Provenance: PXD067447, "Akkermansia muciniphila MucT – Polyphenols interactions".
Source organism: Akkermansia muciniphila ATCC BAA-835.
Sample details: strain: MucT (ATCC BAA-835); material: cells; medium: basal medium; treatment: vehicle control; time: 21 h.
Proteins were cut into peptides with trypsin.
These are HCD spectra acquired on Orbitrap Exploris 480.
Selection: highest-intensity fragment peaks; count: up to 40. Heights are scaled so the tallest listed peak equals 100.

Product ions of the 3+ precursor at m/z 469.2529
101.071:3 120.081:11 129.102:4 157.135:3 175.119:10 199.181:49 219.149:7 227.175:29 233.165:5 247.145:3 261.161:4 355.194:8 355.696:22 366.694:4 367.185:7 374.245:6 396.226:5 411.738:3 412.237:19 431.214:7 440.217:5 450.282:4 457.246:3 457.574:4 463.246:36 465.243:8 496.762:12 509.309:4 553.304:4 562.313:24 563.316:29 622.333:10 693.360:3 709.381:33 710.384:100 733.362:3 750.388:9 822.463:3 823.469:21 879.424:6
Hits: {"QTALLEQGDKFR": "very high, 99%"}
Modified residues: none | Calculated monoisotopic mass: 1404.7361 Da | Precursor mass error: +0.5 ppm | Share of listed intensity explained: 27% | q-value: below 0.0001 | Order taken from the database: Q1-A3, G8-D9, K10-F11
Annotation: 463.246 precursor-H2O+++, 496.762 y8++, 120.081 imm. F, 175.119 y1+, 622.333 y5+, 750.388 y6+, 431.214 y7-H2O++, 367.185 y6-NH3++, 879.424 y7+, 440.217 y7++, 396.226 b4-H2O+, 553.304 y9++, 509.309 b5-H2O+, 450.282 y3+, 366.694 y6-H2O++, 101.071 a1+, 733.362 y6-NH3+
Probable second peptide in the scan: ILFVGCKR, charge 2, m/z 468.28; its peaks: 227.175 b2+, 374.245 b3+, 562.313 y5+, 709.381 y6+, 822.463 y7+